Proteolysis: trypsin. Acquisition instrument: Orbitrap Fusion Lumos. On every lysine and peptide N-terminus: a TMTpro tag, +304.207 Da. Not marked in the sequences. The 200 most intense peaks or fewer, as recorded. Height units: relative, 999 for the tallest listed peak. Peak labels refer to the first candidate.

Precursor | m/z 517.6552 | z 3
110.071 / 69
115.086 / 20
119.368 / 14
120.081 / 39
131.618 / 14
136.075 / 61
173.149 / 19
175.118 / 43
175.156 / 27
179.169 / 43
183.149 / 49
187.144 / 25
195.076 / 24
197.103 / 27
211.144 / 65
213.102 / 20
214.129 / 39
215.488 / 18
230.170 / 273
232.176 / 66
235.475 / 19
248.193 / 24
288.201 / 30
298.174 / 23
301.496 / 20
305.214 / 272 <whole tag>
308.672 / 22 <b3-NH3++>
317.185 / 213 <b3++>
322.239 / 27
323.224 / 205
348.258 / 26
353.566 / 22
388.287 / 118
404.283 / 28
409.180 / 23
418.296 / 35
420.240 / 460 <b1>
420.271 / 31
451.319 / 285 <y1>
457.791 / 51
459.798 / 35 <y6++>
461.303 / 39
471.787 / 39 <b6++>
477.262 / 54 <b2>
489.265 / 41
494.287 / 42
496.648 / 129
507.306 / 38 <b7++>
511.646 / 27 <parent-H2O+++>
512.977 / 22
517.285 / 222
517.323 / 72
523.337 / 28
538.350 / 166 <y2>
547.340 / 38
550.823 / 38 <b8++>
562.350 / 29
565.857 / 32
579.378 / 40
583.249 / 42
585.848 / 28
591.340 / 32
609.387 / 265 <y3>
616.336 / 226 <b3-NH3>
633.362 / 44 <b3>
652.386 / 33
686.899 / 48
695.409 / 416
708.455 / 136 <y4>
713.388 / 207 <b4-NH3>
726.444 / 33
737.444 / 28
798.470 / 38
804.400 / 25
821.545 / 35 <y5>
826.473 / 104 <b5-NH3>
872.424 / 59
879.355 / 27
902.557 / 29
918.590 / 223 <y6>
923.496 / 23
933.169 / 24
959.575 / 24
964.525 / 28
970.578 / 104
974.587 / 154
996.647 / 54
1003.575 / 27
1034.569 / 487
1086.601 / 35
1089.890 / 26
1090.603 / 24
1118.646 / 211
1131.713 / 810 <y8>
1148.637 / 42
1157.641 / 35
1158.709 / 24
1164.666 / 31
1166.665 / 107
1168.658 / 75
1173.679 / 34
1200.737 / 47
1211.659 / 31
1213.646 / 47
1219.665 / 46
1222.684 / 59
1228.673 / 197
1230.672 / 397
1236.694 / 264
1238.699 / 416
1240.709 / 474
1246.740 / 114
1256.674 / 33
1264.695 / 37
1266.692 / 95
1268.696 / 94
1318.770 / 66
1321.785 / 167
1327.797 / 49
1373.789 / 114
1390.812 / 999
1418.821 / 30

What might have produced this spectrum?
#1 DGRPLVASK, very strong, 99%

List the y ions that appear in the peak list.
y1, y2, y3, y4, y5, y6 and y8.

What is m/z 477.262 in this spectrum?
The peak at m/z 477.262 is the ion b2, which here means the first 2 residues (DG), charge 1+.